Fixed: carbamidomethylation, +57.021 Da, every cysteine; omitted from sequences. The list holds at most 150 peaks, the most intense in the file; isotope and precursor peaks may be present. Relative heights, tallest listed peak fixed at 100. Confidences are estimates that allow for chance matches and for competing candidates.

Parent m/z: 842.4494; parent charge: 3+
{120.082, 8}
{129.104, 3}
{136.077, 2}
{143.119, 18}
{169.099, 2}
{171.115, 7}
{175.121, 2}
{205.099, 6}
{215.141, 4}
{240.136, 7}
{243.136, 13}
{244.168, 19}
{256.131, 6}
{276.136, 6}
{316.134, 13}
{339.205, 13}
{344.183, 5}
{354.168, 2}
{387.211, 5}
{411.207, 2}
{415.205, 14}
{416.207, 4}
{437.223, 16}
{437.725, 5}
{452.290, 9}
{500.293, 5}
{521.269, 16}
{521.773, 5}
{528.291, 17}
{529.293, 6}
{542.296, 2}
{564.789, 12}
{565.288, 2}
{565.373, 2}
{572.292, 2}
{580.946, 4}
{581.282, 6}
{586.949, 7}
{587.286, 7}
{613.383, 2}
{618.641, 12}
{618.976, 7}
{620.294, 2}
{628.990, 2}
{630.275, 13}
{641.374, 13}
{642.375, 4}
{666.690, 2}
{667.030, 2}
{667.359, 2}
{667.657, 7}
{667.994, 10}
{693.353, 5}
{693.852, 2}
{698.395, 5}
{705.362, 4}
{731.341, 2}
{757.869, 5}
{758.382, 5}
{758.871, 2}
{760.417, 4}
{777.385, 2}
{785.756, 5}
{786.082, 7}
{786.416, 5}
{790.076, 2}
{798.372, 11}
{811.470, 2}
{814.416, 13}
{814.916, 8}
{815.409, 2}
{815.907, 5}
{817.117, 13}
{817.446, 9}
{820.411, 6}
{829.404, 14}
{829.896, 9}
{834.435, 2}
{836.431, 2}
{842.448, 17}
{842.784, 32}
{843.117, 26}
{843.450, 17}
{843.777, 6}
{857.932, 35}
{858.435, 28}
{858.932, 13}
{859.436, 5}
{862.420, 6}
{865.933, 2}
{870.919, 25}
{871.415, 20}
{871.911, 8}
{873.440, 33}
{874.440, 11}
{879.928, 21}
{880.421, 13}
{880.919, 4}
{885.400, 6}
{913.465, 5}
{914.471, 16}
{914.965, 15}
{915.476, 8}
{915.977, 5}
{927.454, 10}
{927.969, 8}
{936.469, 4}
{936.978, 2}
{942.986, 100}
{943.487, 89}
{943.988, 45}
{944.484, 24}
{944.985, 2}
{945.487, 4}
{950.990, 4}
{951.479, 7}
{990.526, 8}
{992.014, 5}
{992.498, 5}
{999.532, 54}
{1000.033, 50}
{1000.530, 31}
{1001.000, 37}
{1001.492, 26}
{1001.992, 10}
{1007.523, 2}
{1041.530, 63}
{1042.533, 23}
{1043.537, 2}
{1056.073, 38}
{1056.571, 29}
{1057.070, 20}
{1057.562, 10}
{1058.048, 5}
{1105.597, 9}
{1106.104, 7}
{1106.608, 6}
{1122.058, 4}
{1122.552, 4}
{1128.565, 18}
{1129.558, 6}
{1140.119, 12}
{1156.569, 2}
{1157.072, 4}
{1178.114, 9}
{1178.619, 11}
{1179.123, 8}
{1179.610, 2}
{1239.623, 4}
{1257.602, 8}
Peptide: (+42.01)-ICVLLGISLEDTQKELEHMVR
ID confidence: confident, 99%
PTMs: acetylation on the N-terminus; Theoretical neutral mass: 2524.3029 Da; Matched intensity: 52%; Species: Homo sapiens; Precursor neutral mass: 2524.326 Da
Peak labels: 942.986 y16²⁺, 943.487 y16²⁺ iso1, 999.532 y17²⁺, 1000.033 y17²⁺ iso1, 943.988 y16²⁺ iso2, 1056.073 y18²⁺, 857.932 y14²⁺, 842.784 parent³⁺ iso1, 1000.530 y17²⁺ iso2, 1056.571 y18²⁺ iso1, 858.435 y14²⁺ iso1, 843.117 parent³⁺ iso2, 944.484 y16²⁺ iso3, 1057.070 y18²⁺ iso2, 143.119 int LG-CO, 528.291 b4, 843.450 parent³⁺ iso3, 842.448 parent³⁺, 914.471 y15²⁺, 914.965 y15²⁺ iso1, 415.205 b3, 641.374 b5, 243.136 int LE, 814.416 y13²⁺, 316.134 b2, 858.932 y14²⁺ iso2, 1105.597 y19²⁺, 814.916 y13²⁺ iso1, 990.526 y17-H2O²⁺, 171.115 int LG, 1106.104 y19²⁺ iso1, 529.293 b4 iso1, 1106.608 y19²⁺ iso2, 698.395 b6, 500.293 a4, 913.465 y7, 757.869 y12²⁺, 693.353 y11²⁺, 387.211 a3, 859.436 y14²⁺ iso3, 215.141 int LE-CO, 416.207 b3 iso1, 642.375 b5 iso1, 542.296 y4, 613.383 a5, 811.470 b7, 693.852 y11²⁺ iso1, 175.121 y1

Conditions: The sample originates from Homo sapiens. The fragmentation method was HCD.